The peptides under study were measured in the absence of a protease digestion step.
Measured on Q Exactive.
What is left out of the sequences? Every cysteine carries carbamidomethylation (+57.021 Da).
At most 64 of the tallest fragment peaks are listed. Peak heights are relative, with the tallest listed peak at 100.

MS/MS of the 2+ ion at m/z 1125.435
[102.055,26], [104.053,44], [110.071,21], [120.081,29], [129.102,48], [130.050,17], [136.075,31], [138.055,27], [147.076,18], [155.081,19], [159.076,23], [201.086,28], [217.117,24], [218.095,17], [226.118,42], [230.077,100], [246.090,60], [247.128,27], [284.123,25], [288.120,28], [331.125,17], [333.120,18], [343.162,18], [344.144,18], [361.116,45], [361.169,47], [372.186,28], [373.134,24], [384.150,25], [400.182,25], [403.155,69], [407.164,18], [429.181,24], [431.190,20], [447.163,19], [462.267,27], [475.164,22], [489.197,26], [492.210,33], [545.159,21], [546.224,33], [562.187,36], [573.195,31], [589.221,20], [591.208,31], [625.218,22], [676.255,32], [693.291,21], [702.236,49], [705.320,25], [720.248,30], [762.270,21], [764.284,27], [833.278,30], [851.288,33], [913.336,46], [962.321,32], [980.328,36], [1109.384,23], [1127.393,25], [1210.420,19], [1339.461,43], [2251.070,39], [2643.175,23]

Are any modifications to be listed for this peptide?
No modification to report.

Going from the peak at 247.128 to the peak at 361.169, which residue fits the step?
For a gap of 114.041, the match is asparagine (N), with residue mass 114.043.

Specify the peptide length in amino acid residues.
20 residues in total.

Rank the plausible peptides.
TGEGMDEMEFTEAESNMNDL - 0.99

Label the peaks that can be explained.
- imm(E), 102.055
- imm(M), 104.053
- imm(F), 120.081
- b2, 159.076
- y2, 247.128
- b3, 288.120
- int. ESN, 331.125
- int. SNM, 333.120
- y3-H2O, 343.162
- y3-NH3, 344.144
- int. MND, 361.116
- y3, 361.169
- int. SNMN, 447.163
- y4, 492.210
- b6-H2O, 573.195
- y5-NH3, 589.221
- b6, 591.208
- y6-NH3, 676.255
- y6, 693.291
- b7-H2O, 702.236
- b7, 720.248
- b8-H2O, 833.278
- b8, 851.288
- b9-H2O, 962.321
- b9, 980.328
- b10-H2O, 1109.384
- b10, 1127.393
- b11-H2O, 1210.420
- b12-H2O, 1339.461

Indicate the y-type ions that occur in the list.
y2, y3, y4 and y6.

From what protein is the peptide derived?
Tubulin beta-3 chain (Tubb3, Q9ERD7), residues 399 to 418 (shared; other genes: 6).